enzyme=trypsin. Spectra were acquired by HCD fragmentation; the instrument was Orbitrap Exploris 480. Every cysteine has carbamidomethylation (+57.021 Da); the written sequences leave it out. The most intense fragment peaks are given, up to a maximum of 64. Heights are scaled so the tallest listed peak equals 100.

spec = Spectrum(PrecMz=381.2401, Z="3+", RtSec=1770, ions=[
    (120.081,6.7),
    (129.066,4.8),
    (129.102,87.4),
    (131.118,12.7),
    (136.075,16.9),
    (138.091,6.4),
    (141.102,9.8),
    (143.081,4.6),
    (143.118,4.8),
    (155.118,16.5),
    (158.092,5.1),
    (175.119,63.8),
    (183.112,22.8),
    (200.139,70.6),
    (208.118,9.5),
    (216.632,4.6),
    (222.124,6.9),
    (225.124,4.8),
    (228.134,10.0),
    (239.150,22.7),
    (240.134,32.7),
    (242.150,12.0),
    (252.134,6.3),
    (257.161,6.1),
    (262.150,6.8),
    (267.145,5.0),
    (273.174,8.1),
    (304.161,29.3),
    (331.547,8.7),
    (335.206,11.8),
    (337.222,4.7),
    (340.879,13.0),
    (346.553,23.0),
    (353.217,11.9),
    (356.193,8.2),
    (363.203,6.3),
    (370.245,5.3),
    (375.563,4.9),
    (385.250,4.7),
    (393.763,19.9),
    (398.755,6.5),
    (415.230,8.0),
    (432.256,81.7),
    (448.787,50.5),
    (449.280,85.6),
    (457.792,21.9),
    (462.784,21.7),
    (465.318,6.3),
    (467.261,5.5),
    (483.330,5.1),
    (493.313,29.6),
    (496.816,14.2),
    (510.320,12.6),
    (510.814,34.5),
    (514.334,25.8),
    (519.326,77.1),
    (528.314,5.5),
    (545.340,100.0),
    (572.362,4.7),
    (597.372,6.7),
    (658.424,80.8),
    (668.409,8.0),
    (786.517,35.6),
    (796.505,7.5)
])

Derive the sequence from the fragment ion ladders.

The neutral mass is 1140.698 Da for the 3+ precursor at m/z 381.2401.

The y ladder begins at 19.018 (water plus a proton) and is read from the C-terminus:
y1 175.119: +156.101 = R
y2 304.161: +129.042 = E
y3 432.256: +128.095 = K
y4 545.340: +113.084 = L/I
y5 658.424: +113.084 = L/I
y6 786.517: +128.093 = K
Subtract the last y ion from the whole peptide (MH+): 355.19 = an open gap

b ladder as read from the N-terminus, with a proton (1.007) as the base:
b2 228.134: +227.127 = possibly A + R, or L/I + N, or Q + V
b3 356.193: +128.059 = Q
b5 597.372: +241.179 = possibly K + L/I

That gives {227.127}QKLLKER; these steps do not settle the rest. Mass does not tell L from I, so L stands for either.

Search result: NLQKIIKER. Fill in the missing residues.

NL weighs 227.127, for the gap of 227.127.
Peptide mass: 1140.698 Da (calculated).

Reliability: 99%
Identified fragments:
y1-NH3: 158.092
y1: 175.119
a2: 200.139
y3-NH3++: 208.118
y3++: 216.632
b2: 228.134
int LQ: 242.150
int QK: 257.161
y4++: 273.174
y2: 304.161
b3: 356.193
int LQK: 370.245
p-NH3+++: 375.563
y6-NH3++: 385.250
y6++: 393.763
y3-NH3: 415.230
y3: 432.256
y7-H2O++: 448.787
y7-NH3++: 449.280
y7++: 457.792
b4-NH3: 467.261
int LQKI: 483.330
y8++: 514.334
y4-NH3: 528.314
y4: 545.340
b5: 597.372
y5: 658.424
y6: 786.517